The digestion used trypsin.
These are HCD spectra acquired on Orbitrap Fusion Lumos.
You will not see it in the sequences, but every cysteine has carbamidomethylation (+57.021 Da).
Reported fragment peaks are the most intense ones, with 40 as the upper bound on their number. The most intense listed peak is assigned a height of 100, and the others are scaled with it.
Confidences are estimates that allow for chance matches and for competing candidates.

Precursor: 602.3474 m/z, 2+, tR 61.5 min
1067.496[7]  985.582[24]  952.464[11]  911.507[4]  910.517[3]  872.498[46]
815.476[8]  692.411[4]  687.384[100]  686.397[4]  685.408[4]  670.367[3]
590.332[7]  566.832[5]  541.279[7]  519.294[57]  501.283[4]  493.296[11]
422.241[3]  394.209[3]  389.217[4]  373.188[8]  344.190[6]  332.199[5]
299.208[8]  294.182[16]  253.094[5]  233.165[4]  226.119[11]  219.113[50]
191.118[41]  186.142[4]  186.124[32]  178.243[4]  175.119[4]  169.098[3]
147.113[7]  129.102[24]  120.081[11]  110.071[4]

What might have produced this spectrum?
{"AFIGKPAPQFK": "confident, 99%"}

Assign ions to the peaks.
imm F (120.081), y1-H2O (129.102), y1 (147.113), int. PA (169.098), int. GK (186.124), a2 (191.118), b2 (219.113), int. PQ (226.119), y2 (294.182), int. IGK (299.208), b3 (332.199), y6 2+ (344.190), int. PQF (373.188), b4 (389.217), int. PAPQ (394.209), y3 (422.241), y9 2+ (493.296), y4-H2O (501.283), y4 (519.294), int. PAPQF (541.279), y10 2+ (566.832), y5 (590.332), b7 (685.408), y6 (687.384), y7 (815.476), y8 (872.498), b9 (910.517), y9 (985.582)

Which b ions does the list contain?
b2, b3, b4, b7 and b9.

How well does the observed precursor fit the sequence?
Calculated m/z 602.3479 implies an error of -0.8 ppm.

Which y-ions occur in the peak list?
y1, y2, y3, y4, y5, y6, y7, y8, y9 and y10.

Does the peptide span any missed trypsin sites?
Zero missed sites.